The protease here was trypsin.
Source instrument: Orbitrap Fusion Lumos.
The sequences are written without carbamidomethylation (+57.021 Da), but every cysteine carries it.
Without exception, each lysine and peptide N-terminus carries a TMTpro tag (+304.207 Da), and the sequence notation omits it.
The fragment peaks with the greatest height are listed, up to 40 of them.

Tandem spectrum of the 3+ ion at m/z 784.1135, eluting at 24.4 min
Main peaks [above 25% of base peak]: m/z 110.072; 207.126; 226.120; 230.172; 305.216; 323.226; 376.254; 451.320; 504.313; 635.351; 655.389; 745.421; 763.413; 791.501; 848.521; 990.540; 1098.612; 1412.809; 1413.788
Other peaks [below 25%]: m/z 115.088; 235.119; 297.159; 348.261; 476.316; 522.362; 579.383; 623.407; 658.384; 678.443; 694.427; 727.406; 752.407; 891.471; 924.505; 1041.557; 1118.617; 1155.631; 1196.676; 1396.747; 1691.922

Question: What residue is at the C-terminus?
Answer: Lysine, written K.

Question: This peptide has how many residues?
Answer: Residue count: 19.

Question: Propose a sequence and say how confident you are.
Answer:
1. AQPGSPQALGGPHGPATAK, probability 99%

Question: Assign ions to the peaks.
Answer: 451.320 = y1+; 522.362 = y2+; 623.407 = y3+; 791.501 = y5+; 848.521 = y6+; 1196.676 = y10+; 655.389 = y11++; 376.254 = b1+; 504.313 = b2+; 658.384 = b4+; 745.421 = b5+; 1041.557 = b8+; 727.406 = b5-H2O+; 348.261 = a1+; 476.316 = a2+; 207.126 = int PH-CO; 226.120 = int QP; 235.119 = int PH; 297.159 = int PQA; 110.072 = imm(H); 305.216 = whole tag
Likely co-fragmented peptide: AMQQQVQK, 2+, precursor 784.96. Ions: 579.383 = y2+; 635.351 = b3+; 763.413 = b4+; 891.471 = b5+; 990.540 = b6+